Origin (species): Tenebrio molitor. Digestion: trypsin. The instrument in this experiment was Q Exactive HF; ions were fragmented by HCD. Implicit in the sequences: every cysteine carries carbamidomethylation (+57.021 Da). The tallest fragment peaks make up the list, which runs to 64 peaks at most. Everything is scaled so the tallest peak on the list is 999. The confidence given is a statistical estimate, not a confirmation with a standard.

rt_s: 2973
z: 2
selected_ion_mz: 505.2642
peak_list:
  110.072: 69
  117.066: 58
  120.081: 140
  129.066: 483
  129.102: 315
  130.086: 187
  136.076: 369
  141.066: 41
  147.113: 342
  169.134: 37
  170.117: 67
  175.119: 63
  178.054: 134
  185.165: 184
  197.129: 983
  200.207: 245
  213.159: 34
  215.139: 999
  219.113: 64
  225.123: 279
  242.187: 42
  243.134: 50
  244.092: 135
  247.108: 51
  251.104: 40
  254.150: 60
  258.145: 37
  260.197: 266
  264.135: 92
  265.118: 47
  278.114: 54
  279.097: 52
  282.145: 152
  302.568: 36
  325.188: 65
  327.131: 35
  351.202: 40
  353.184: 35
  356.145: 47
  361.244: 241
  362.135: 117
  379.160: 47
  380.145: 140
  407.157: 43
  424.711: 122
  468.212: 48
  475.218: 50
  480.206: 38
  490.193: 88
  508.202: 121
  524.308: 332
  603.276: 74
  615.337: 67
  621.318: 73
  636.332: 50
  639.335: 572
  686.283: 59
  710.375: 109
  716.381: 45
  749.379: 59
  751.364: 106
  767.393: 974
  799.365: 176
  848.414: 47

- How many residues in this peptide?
  Length: 9 residues.

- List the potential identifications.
  EIGADYTLK
Confidence: secure

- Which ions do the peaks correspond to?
  129.07 = internal GA, 129.10 = y1-H2O, 130.09 = y1-NH3, 136.08 = imm Y, 147.11 = y1, 215.14 = a2, 225.12 = b2-H2O, 242.19 = y2-H2O, 243.13 = b2, 244.09 = internal GAD, 247.11 = internal YT-H2O, 251.10 = internal DY-CO, 260.20 = y2, 265.12 = internal YT, 279.10 = internal DY, 282.15 = b3-H2O, 353.18 = b4-H2O, 361.24 = y3, 362.14 = internal DYT-H2O, 380.15 = internal DYT, 407.16 = internal GADY, 468.21 = b5-H2O, 524.31 = y4, 621.32 = y5-H2O, 639.34 = y5, 710.38 = y6, 749.38 = y7-H2O, 767.39 = y7